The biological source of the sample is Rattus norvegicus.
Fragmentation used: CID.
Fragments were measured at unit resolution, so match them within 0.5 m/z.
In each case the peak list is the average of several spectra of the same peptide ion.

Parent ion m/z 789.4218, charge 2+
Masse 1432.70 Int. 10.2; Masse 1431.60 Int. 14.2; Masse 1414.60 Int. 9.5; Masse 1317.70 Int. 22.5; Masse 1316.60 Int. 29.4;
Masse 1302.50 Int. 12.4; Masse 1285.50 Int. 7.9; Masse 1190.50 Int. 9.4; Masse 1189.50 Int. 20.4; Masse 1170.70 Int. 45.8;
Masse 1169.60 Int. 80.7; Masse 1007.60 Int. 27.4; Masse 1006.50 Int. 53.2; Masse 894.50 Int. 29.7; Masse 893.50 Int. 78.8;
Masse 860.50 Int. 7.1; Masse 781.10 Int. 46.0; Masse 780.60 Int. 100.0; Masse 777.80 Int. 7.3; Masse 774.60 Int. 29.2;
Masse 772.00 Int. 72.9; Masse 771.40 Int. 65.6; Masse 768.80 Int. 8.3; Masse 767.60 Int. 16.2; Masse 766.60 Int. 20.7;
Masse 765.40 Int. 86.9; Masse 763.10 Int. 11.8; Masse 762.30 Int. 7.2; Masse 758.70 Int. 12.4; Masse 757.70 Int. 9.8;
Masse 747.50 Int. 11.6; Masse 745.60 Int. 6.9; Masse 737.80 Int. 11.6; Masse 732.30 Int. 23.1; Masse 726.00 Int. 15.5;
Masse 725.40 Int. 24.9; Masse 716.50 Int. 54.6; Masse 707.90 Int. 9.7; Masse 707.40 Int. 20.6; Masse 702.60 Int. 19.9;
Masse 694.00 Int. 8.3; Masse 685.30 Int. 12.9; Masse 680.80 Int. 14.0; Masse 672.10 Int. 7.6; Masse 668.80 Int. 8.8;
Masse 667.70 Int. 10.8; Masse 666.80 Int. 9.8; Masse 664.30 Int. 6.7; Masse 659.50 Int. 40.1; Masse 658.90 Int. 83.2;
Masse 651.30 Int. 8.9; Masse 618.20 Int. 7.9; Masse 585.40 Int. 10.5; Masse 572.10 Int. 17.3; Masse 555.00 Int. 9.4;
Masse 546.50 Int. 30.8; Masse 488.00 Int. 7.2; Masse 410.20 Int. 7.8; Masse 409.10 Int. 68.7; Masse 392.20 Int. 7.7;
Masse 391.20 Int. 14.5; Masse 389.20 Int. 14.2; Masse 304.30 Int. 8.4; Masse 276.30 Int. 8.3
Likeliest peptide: NFFYIKNYVLEK
Reliability: 0.99
Mods: none; Theoretical neutral mass: 1576.8290 Da; Intensity explained: 62%; Protein match: Cytochrome P450 2C11 (Cyp2c11, P08683); Position in protein: 236-247; Order not shown by the fragments: Y8-V9
Fragment ions:
Masse 1432.70 Int. 10.2 b11 M+1; Masse 1431.60 Int. 14.2 b11; Masse 1414.60 Int. 9.5 b11-NH3; Masse 1317.70 Int. 22.5 y10 M+1; Masse 1316.60 Int. 29.4 y10;
Masse 1302.50 Int. 12.4 b10; Masse 1285.50 Int. 7.9 b10-NH3; Masse 1190.50 Int. 9.4 b9 M+1; Masse 1189.50 Int. 20.4 b9; Masse 1170.70 Int. 45.8 y9 M+1;
Masse 1169.60 Int. 80.7 y9; Masse 1007.60 Int. 27.4 y8 M+1; Masse 1006.50 Int. 53.2 y8; Masse 894.50 Int. 29.7 y7 M+1; Masse 893.50 Int. 78.8 y7;
Masse 860.50 Int. 7.1 ?; Masse 781.10 Int. 46.0 ?; Masse 780.60 Int. 100.0 parent-H2O++; Masse 777.80 Int. 7.3 ?; Masse 774.60 Int. 29.2 ?;
Masse 772.00 Int. 72.9 ?; Masse 771.40 Int. 65.6 ?; Masse 768.80 Int. 8.3 ?; Masse 767.60 Int. 16.2 ?; Masse 766.60 Int. 20.7 y6 M+1;
Masse 765.40 Int. 86.9 y6; Masse 763.10 Int. 11.8 ?; Masse 762.30 Int. 7.2 ?; Masse 758.70 Int. 12.4 ?; Masse 757.70 Int. 9.8 ?;
Masse 747.50 Int. 11.6 ?; Masse 745.60 Int. 6.9 ?; Masse 737.80 Int. 11.6 ?; Masse 732.30 Int. 23.1 y11++; Masse 726.00 Int. 15.5 ?;
Masse 725.40 Int. 24.9 ?; Masse 716.50 Int. 54.6 b11++; Masse 707.90 Int. 9.7 ?; Masse 707.40 Int. 20.6 ?; Masse 702.60 Int. 19.9 ?;
Masse 694.00 Int. 8.3 ?; Masse 685.30 Int. 12.9 b5; Masse 680.80 Int. 14.0 ?; Masse 672.10 Int. 7.6 ?; Masse 668.80 Int. 8.8 ?;
Masse 667.70 Int. 10.8 ?; Masse 666.80 Int. 9.8 ?; Masse 664.30 Int. 6.7 ?; Masse 659.50 Int. 40.1 ?; Masse 658.90 Int. 83.2 y10++;
Masse 651.30 Int. 8.9 y5; Masse 618.20 Int. 7.9 ?; Masse 585.40 Int. 10.5 y9++; Masse 572.10 Int. 17.3 b4; Masse 555.00 Int. 9.4 ?;
Masse 546.50 Int. 30.8 ?; Masse 488.00 Int. 7.2 ?; Masse 410.20 Int. 7.8 b3 M+1; Masse 409.10 Int. 68.7 b3; Masse 392.20 Int. 7.7 ?;
Masse 391.20 Int. 14.5 b3-H2O; Masse 389.20 Int. 14.2 y3; Masse 304.30 Int. 8.4 ?; Masse 276.30 Int. 8.3 ?